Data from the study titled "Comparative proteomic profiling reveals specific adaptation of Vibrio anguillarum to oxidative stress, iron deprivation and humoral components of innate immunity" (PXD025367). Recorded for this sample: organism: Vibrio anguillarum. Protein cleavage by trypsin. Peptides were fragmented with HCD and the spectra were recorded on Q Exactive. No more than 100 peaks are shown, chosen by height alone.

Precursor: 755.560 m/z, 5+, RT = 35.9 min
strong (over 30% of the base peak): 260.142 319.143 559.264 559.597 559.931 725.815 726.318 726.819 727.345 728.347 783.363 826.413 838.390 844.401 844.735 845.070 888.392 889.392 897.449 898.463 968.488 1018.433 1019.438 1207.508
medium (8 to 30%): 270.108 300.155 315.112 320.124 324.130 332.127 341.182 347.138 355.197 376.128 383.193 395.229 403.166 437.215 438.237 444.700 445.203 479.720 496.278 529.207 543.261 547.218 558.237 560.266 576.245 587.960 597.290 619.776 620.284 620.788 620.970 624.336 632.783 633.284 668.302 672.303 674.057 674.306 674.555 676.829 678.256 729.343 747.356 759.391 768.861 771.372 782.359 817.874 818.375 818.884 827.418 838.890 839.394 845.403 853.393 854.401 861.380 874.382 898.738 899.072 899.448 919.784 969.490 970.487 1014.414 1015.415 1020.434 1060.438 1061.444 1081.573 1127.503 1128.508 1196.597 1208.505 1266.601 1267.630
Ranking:
#1 GSCVEAMKPDPKPDGLSEHYDIHADIAAVCQTFTK: 0.99
Mods: none; Elemental formula: C163H253N43O54S3; Bonds covered: 16 of 34; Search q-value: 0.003; Observed mass: 3772.764 Da; Residues whose order the peaks leave open: G1-V4, E5-A6, K8-D10, P11-K12, P13-D21, I22-H23, F33-K35
Ion assignments: 270.108 -> int(PDG); 300.155 -> int(VEA); 319.143 -> a4; 324.130 -> int(HAD); 332.127 -> int(CVE); 341.182 -> int(KPD); 347.138 -> b4; 383.193 -> int(PDGL); 395.229 -> y3; 403.166 -> int(CVEA); 437.215 -> int(DIHA); 438.237 -> int(KPDP); 496.278 -> y4; 529.207 -> b6-H2O; 547.218 -> b6; 624.336 -> y5; 678.256 -> b7; 727.345 -> y6; 728.347 -> y6+i; 729.343 -> y6+2i; 759.391 -> y14²⁺; 826.413 -> y7; 827.418 -> y7+i; 844.401 -> y23³⁺; 844.735 -> y23³⁺+i; 845.070 -> y23³⁺+2i; 845.403 -> y23³⁺+3i; 897.449 -> y8; 968.488 -> y9; 969.490 -> y9+i; 970.487 -> y9+2i; 1018.433 -> b10; 1019.438 -> b10+i; 1020.434 -> b10+2i; 1081.573 -> y10; 1196.597 -> y11; 1267.630 -> y12